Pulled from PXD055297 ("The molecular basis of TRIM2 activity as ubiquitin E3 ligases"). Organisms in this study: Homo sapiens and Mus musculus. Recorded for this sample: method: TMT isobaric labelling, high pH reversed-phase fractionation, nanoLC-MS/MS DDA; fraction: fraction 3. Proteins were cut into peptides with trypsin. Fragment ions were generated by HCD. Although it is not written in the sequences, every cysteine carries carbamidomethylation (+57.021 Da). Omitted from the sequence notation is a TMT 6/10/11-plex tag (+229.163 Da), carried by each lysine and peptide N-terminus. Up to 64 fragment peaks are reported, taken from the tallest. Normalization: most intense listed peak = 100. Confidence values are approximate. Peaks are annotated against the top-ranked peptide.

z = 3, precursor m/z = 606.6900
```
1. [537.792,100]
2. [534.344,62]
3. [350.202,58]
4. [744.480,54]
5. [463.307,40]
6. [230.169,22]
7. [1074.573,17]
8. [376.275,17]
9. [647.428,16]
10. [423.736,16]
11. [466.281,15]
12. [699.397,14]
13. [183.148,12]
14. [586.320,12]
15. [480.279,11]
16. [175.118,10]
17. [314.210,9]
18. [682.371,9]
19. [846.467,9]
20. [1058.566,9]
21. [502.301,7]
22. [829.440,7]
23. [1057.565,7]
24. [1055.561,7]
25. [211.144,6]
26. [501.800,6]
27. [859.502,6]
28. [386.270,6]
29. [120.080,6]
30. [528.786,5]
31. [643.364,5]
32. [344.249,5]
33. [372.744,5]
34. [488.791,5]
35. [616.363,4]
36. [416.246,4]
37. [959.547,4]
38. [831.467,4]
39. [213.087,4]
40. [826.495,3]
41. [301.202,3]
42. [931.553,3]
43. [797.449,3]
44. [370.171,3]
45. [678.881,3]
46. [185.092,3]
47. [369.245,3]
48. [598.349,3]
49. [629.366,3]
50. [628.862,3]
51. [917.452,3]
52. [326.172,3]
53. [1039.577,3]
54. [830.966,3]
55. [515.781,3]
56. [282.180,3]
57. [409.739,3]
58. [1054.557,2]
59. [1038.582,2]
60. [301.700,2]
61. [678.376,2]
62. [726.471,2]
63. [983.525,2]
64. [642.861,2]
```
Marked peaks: 120.080: imm F, 183.148: int(PL-CO), 185.092: int(DP-CO), 211.144: int(PL), 213.087: int(DP), 230.169: cleaved tag, 282.180: int(PLA), 326.172: int(IDP), 350.202: b4^2, 372.744: y5^2, 376.275: y1, 386.270: b1, 423.736: b5^2, 463.307: y2, 480.279: b6^2, 528.786: b7-H2O^2, 534.344: y3, 537.792: b7^2, 586.320: b8^2, 642.861: b9^2, 647.428: y4, 678.376: b10^2, 678.881: b10^2 isotope, 682.371: b4-NH3, 699.397: b4, 726.471: y5-H2O, 744.480: y5, 829.440: b5-NH3, 846.467: b5, 859.502: y6, 931.553: a6, 959.547: b6, 1074.573: b7
Proposed peptide: RPTDFIDPLASK
Chance of being right: 99%
PTMs: only the fixed ones
Calculated monoisotopic mass: 1817.0453 Da
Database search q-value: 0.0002
Source protein: RNA polymerase II elongation factor ELL (Ell, O08856)
Protein positions: 315-326
Species: Mus musculus
Residues whose order the peaks leave open: P2-D4